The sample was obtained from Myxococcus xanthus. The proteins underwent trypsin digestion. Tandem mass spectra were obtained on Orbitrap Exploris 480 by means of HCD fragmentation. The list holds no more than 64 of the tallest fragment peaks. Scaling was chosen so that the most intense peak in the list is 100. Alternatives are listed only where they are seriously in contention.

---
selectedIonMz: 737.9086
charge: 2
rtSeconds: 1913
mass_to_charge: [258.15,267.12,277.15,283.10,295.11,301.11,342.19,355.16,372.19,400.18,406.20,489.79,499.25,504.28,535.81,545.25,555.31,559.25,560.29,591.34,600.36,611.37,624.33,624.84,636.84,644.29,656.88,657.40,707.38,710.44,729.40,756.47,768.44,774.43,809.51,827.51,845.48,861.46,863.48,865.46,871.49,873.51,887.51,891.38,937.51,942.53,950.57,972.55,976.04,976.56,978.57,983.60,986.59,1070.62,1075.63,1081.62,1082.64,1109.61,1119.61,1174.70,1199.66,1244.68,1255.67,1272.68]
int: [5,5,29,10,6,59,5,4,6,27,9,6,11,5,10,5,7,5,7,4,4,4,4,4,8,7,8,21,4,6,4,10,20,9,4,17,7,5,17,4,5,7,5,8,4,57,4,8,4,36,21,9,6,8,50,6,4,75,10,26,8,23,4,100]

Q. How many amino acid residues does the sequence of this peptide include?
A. The peptide has 13 residues.

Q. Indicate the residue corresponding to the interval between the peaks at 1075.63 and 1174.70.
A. The gap is 99.07, which matches valine (V), residue mass 99.07.

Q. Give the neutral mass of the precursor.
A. 1473.803 Da, which is the difference m/z − 1.00728 multiplied by 2.

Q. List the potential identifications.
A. DGQVVIRPIMYIA
P(correct): 99%
Close rivals: -

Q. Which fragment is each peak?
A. 1272.68 [b11] | 1109.61 [b10] | 301.11 [b3] | 1075.63 [y9] | 976.56 [y8] | 277.15 [int. YI] | 400.18 [b4] | 1174.70 [y10] | 1244.68 [a11] | 978.57 [b9] | 768.44 [b7] | 863.48 [y7] | 499.25 [b5] | 283.10 [b3-H2O] | 636.84 [b11^2] | 555.31 [b10^2] | 1081.62 [a10] | 489.79 [b9^2] | 372.19 [a4] | 295.11 [int. MY] | 267.12 [int. MY-CO] | 707.38 [y6] | 729.40 [parent-NH3^2]

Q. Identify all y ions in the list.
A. y6, y7, y8, y9 and y10.

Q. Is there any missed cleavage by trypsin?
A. Missed cleavages: none.